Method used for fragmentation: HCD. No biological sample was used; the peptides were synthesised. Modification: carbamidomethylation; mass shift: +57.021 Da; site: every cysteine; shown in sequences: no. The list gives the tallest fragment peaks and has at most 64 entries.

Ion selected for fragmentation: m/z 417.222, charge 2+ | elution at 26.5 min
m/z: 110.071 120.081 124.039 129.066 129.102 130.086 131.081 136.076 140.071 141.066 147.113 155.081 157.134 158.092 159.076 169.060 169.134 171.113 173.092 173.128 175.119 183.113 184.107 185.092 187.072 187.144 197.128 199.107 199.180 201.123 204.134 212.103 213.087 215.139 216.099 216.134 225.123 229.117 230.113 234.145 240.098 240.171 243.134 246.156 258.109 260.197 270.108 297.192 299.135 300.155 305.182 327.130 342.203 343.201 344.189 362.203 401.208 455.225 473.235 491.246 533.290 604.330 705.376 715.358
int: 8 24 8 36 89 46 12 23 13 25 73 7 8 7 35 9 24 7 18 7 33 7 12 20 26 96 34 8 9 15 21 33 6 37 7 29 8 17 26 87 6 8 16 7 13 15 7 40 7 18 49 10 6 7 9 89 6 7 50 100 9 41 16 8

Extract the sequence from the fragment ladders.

Taking the precursor at m/z 417.222 with its charge of 2+, we get a neutral mass of 832.429 Da.

Start at 19.018 (water plus a proton) and follow the y series from the C-terminus:
y1 147.113: +128.095 = K
y2 234.145: +87.032 = S
y3 305.182: +71.037 = A
y4 362.203: +57.021 = G
y5 491.246: +129.043 = E
y6 604.330: +113.084 = L/I
y7 705.376: +101.046 = T
Beyond the last y ion, up to the whole peptide (MH+): 128.06 = a mass that would fit Q, or A + G

Series: b; read from: N-terminus; start: a proton (1.007):
b 129.066: +128.059 = a mass that would fit Q, or A + G
b 230.113: +101.047 = T
b 343.201: +113.088 = L/I

Sequence with mass gaps: (128.059 Da)TLEGASK. L is written for L/I.

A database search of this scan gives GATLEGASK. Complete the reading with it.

Gap 128.059 -> GA (128.059)
The whole peptide comes to 832.429 Da, against 832.429 measured.

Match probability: 99%
Marked peaks: 491.246 = y(5)+, 187.144 = int. TL-CO, 129.102 = y(1)-H2O+, 362.203 = y(4)+, 234.145 = y(2)+, 147.113 = y(1)+, 473.235 = y(5)-H2O+, 305.182 = y(3)+, 130.086 = y(1)-NH3+, 604.330 = y(6)+, 215.139 = int. TL, 129.066 = b(2)+, 159.076 = int. AS, 197.128 = int. TL-H2O, 212.103 = b(3)-H2O+, 216.134 = y(2)-H2O+, 230.113 = b(3)+, 187.072 = int. EG, 141.066 = int. AS-H2O, 300.155 = int. LEG, 173.092 = y(4)-NH3++, 705.376 = y(7)+, 243.134 = int. LE, 258.109 = int. EGA, 131.081 = int. AS-CO, 344.189 = y(4)-H2O+, 169.060 = int. EG-H2O, 225.123 = int. LE-H2O, 343.201 = b(4)+, 216.099 = int. GAS, 240.098 = int. EGA-H2O